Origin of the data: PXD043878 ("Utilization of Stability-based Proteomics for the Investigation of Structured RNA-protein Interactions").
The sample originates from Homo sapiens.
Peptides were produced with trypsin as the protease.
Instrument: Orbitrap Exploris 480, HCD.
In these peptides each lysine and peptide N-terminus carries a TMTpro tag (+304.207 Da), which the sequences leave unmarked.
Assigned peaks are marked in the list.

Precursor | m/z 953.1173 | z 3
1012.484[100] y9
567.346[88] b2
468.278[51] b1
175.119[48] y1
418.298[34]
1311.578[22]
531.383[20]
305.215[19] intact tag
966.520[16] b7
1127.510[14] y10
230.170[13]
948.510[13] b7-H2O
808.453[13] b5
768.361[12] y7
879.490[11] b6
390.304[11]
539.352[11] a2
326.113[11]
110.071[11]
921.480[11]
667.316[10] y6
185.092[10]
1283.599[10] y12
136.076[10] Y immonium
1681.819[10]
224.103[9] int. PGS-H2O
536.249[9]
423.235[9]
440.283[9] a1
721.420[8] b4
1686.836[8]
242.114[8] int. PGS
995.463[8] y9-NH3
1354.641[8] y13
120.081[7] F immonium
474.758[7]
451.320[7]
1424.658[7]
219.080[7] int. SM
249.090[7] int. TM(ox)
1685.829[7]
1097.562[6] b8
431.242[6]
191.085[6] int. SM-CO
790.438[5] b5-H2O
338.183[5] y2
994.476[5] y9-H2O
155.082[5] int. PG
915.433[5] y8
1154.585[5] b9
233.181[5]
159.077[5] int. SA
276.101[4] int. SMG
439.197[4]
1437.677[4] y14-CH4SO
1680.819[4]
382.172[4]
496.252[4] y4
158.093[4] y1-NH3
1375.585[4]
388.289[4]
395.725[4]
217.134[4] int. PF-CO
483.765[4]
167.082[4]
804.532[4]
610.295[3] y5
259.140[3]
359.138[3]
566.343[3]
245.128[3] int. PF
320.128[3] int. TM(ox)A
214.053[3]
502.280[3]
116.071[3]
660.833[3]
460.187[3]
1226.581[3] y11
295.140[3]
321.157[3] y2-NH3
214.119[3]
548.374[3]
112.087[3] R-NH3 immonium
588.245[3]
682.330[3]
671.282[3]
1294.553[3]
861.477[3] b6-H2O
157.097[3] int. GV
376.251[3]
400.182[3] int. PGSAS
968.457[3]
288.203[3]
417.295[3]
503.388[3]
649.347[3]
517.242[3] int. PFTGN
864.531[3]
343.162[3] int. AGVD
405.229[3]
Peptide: YVPGSASMGTTM(ox)AGVDPFTGNSAYR (99%)
Modified residues: oxidation on M12
Formula: C117[13C]7H190N30[15N]2O41S2
Calculated mass: 2856.3383 Da
Mass error: -2.9 ppm
Intensity explained: 65%
Backbone bonds with an ion: 20 of 24
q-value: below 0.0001
Protein match: Phospholipase A-2-activating protein (PLAA, Q9Y263)
Species: Homo sapiens
Stretches of unproven order: P3-G4, T10-M12, S22-A23